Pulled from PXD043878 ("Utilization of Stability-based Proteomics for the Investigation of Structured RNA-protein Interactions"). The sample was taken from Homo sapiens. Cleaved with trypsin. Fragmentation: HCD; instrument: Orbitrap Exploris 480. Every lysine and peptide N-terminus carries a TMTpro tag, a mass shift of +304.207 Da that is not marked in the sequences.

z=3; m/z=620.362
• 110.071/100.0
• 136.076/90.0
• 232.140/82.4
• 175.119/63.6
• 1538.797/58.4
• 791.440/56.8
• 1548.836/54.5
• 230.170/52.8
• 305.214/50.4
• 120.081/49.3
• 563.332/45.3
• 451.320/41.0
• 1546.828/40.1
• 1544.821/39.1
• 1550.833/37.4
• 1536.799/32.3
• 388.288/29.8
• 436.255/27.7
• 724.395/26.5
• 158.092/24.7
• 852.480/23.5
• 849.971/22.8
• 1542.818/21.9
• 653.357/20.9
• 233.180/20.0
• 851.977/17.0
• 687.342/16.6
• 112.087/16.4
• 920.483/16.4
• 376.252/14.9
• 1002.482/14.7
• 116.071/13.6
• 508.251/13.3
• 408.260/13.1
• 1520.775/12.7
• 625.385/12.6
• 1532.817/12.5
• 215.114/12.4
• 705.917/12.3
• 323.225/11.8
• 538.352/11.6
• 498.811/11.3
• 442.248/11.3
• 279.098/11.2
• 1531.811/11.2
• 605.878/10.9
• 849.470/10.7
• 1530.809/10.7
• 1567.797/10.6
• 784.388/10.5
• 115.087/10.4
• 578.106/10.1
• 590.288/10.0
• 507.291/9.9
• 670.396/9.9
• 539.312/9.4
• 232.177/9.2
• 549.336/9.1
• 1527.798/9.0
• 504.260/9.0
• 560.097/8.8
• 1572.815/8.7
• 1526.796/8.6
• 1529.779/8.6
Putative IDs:
* MAKEGLLFEGR: almost certain, 99%
PTMs: only the fixed ones
Intensity explained: 31%
Backbone bonds with an ion: 8 of 10
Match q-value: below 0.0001
From protein: Hexokinase-1 (HK1, P19367)
Species: Homo sapiens
Precursor neutral mass: 1858.064 Da
Residues whose order the peaks leave open: F8-E9
Assignments:
232.140	y2
175.119	y1
791.440	y7
305.214	intact tag
120.081	Imm-F
563.332	b5²⁺
436.255	b1
158.092	y1-NH3
112.087	Imm-R-NH3
920.483	y8
508.251	y4
408.260	a1
215.114	y2-NH3
507.291	b2